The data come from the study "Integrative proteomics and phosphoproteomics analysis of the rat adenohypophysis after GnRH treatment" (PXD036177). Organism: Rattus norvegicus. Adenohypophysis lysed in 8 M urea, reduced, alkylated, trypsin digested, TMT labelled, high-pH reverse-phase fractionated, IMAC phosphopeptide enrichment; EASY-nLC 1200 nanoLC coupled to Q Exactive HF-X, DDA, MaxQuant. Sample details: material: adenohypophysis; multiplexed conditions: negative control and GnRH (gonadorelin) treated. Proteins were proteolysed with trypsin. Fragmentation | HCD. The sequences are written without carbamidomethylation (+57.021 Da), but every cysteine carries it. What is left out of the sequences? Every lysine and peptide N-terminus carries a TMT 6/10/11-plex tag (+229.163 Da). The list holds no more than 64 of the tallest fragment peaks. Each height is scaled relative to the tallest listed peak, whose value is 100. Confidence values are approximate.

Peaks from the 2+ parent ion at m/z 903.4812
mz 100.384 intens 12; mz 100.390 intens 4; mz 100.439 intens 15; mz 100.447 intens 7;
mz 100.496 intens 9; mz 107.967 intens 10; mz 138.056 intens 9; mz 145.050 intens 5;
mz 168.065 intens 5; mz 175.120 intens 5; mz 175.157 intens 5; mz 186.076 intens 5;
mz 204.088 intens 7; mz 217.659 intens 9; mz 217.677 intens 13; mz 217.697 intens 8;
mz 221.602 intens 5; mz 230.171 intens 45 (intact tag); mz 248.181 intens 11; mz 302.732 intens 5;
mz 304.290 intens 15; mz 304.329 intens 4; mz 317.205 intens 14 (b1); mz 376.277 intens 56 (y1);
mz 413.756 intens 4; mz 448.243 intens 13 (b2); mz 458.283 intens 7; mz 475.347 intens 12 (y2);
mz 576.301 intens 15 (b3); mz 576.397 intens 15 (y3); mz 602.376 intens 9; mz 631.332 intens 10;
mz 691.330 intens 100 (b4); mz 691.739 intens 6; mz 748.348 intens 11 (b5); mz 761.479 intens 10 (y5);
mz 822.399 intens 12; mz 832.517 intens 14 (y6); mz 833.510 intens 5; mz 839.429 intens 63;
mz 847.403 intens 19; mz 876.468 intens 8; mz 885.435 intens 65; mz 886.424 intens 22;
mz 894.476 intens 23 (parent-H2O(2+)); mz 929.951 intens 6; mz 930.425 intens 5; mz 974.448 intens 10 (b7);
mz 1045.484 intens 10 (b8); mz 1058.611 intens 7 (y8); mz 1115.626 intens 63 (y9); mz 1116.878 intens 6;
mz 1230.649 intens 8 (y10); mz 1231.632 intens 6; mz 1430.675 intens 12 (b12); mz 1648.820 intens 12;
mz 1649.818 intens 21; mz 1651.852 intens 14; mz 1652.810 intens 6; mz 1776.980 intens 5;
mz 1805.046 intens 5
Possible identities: {"SMQDGPEAGQTVK": "99%"}
PTMs: only the fixed ones | Chemical formula: C70[13C]8H130N18[15N]2O26S | Monoisotopic mass: 1804.9395 Da | Matched intensity: 47% | Bonds covered: 10 of 12 | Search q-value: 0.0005 | Protein match: Bis(5'-adenosyl)-triphosphatase (Fhit, Q9JIX3) | Protein positions: 81-93 | Protein's organism: Rattus norvegicus | Observed mass: 1804.948 Da | Peptide ends: one end was not made by the enzyme